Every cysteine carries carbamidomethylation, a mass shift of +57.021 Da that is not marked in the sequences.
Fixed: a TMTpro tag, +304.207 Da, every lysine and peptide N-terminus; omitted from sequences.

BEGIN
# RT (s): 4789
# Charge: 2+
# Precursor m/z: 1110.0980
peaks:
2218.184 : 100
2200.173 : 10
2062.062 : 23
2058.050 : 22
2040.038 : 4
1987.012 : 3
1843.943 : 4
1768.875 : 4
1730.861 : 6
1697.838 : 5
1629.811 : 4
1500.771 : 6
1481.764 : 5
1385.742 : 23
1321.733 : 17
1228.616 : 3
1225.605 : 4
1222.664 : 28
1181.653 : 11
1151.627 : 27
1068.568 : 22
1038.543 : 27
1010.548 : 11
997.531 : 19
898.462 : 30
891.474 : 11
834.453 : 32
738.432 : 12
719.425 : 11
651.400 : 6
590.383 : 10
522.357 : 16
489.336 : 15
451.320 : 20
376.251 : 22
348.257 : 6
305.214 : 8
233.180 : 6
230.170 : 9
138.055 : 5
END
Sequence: ALTEDGFLAVCSEAK - 99%
PTMs: only the fixed ones
Elemental formula: C85[13C]14H161N19[15N]4O31S
Mass error: +0.6 ppm
Bond coverage: 14 of 14
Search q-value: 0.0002
Measured neutral mass: 2218.181 Da
Residues the ladder does not order: none
Explained peaks:
834.453  b5+
898.462  y5+
1222.664  b9+
1038.543  b7+
1151.627  b8+
1385.742  y10+
1068.568  y7+
376.251  b1+
451.320  y1+
997.531  y6+
1321.733  b10+
522.357  y2+
489.336  b2+
738.432  y4+
891.474  b6+
1010.548  a7+
719.425  b4+
1181.653  y8+
590.383  b3+
305.214  whole tag
1500.771  y11+
651.400  y3+
348.257  a1+
1730.861  y13+
1697.838  b13+
1481.764  b11+
1629.811  y12+
1843.943  y14+
1768.875  b14+

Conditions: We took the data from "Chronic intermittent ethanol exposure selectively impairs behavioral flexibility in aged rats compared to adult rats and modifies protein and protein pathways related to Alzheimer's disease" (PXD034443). Sample: Rattus norvegicus. Sample conditions: material: hippocampus; time: aged (70 weeks old at start); tmt mix: ethanol gavage and water gavage rats; fraction: 1. Proteolysis: trypsin. Which instrument? Q Exactive HF.